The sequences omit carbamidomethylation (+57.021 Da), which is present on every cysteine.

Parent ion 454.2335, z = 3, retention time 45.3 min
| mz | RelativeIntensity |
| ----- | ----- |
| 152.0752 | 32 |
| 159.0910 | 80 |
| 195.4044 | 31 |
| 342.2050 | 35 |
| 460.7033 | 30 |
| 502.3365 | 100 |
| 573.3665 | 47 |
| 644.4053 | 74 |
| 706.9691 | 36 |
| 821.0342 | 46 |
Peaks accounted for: 502.3365: y4 | 573.3665: y5 +A | 644.4053: y6 +A | 159.0910: immonium W
Potential peptides: {"DGEWTQAATLIR": "90%"}
PTMs: none
Theoretical neutral mass: 1359.6783 Da
Bonds covered: 3 of 11
Protein: Nucleoporin p58/p45 (npp-4, Q9XWK3)
Position in protein: 212-223
Species: Caenorhabditis elegans
Observed mass: 1359.679 Da
Order taken from the database: D1-Q6, T9-R12

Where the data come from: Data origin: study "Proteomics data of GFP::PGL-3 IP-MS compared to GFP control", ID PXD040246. Organism: Caenorhabditis elegans. Conditions of this sample: material: embryos; treatment: heat stress (26 °C); extract: GFP-Trap immunoprecipitation. The peptides result from digestion with trypsin. The spectra come from Orbitrap Exploris 480, and fragmentation was by HCD.